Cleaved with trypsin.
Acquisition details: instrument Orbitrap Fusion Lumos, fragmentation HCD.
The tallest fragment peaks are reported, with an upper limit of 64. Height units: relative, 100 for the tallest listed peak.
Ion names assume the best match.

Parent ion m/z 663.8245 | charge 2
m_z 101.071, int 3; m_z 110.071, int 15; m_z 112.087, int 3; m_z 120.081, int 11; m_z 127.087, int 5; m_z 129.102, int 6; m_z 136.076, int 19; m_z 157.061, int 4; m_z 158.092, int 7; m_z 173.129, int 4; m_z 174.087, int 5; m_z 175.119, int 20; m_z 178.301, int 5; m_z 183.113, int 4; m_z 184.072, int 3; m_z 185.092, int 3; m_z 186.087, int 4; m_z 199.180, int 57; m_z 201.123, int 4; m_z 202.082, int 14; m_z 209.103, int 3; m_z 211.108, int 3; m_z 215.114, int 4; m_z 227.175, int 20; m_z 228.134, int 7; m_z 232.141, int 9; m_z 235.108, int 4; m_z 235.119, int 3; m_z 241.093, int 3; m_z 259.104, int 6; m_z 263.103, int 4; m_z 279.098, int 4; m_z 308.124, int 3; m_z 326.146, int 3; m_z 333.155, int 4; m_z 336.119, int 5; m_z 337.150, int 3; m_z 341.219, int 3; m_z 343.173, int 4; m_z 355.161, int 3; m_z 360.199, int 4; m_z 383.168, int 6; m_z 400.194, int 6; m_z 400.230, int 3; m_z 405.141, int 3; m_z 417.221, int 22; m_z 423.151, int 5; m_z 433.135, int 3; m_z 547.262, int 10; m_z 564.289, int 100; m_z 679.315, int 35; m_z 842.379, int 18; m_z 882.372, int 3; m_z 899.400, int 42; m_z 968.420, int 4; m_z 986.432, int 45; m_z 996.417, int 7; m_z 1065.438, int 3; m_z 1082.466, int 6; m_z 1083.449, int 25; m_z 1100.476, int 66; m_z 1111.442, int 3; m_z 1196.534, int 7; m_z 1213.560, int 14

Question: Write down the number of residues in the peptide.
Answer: Its length is 12 residues.

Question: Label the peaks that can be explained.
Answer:
m/z 175.119: y1 +R
m/z 232.141: y2 +G
m/z 360.199: y3 +Q
m/z 417.221: y4 +G
m/z 564.289: y5 +F
m/z 679.315: y6 +D
m/z 842.379: y7 +Y
m/z 899.400: y8 +G
m/z 986.432: y9 +S
m/z 1100.476: y10 +N
m/z 1213.560: y11 +L
m/z 227.175: b2 +IL
m/z 341.219: b3 +N
m/z 158.092: y1-NH3
m/z 215.114: y2-NH3
m/z 343.173: y3-NH3
m/z 400.194: y4-NH3
m/z 547.262: y5-NH3
m/z 882.372: y8-NH3
m/z 968.420: y9-H2O
m/z 1082.466: y10-H2O
m/z 1083.449: y10-NH3
m/z 1196.534: y11-NH3
m/z 199.180: a2
m/z 174.087: internal NS-CO
m/z 184.072: internal NS-H2O
m/z 186.087: internal GQ
m/z 202.082: internal NS
m/z 228.134: internal LN
m/z 235.108: internal DF-CO
m/z 241.093: internal NSG-H2O
m/z 259.104: internal NSG
m/z 263.103: internal DF
m/z 279.098: internal YD
m/z 308.124: internal SGY
m/z 333.155: internal FGQ
m/z 336.119: internal GYD
m/z 423.151: internal SGYD
m/z 101.071: imm Q
m/z 112.087: imm R-NH3
m/z 120.081: imm F
m/z 136.076: imm Y

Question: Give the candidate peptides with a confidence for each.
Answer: ILNSGYDFGQGR
Match probability: 99%

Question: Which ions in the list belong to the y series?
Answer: y1, y2, y3, y4, y5, y6, y7, y8, y9, y10 and y11.

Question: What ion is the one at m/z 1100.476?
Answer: The peak at m/z 1100.476 is assigned to y10, which represents the last 10 residues (NSGYDFGQGR), charge 1+.